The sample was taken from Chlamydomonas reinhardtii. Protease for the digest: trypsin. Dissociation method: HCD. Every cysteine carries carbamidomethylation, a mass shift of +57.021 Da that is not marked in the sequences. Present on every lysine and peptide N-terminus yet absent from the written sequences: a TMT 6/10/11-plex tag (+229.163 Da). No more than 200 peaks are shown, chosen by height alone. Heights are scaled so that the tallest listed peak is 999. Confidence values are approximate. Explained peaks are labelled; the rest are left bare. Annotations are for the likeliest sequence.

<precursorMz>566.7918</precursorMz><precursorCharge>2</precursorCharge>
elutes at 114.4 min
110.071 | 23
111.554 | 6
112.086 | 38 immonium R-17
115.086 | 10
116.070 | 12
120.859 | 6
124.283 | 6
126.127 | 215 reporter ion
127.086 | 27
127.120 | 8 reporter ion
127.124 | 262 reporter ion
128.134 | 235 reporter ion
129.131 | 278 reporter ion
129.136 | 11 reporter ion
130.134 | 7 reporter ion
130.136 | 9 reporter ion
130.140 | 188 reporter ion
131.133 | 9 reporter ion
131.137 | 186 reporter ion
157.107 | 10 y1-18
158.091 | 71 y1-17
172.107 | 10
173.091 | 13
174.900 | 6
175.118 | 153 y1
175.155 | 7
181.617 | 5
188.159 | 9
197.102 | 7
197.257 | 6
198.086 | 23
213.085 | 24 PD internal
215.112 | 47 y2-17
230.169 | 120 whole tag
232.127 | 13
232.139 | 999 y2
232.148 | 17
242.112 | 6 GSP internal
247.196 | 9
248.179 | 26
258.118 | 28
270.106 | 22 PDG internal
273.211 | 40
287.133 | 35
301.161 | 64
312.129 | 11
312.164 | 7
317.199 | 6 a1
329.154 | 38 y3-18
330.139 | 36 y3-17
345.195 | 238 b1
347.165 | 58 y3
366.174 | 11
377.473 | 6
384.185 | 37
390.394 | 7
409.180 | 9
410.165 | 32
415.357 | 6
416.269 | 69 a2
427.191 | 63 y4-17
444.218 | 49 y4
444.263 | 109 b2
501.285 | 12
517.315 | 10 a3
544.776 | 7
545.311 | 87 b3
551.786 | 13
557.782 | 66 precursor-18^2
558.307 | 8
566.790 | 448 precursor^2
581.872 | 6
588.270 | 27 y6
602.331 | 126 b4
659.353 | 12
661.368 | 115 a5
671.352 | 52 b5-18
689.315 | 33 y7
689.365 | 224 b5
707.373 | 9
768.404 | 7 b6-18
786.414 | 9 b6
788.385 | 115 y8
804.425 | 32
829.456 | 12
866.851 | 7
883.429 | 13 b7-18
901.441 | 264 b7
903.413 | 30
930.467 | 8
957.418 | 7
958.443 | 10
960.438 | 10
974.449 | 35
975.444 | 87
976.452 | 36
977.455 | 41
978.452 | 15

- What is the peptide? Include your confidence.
  DVTGSPDGR
P(correct): 0.99

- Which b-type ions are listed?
  b1, b2, b3, b4, b5, b6 and b7.

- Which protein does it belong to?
  IC97/Casc1 N-terminal domain-containing protein (CHLRE_14g631200v5, A0A2K3CYR5), residues 133 to 141; number of other genes with the same peptide: 1.

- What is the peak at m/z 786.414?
  That's b6 at m/z 786.414, in other words the first 6 residues (DVTGSP), charge 1+.

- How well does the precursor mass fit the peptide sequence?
  Expected m/z 566.7934; deviation -2.9 ppm.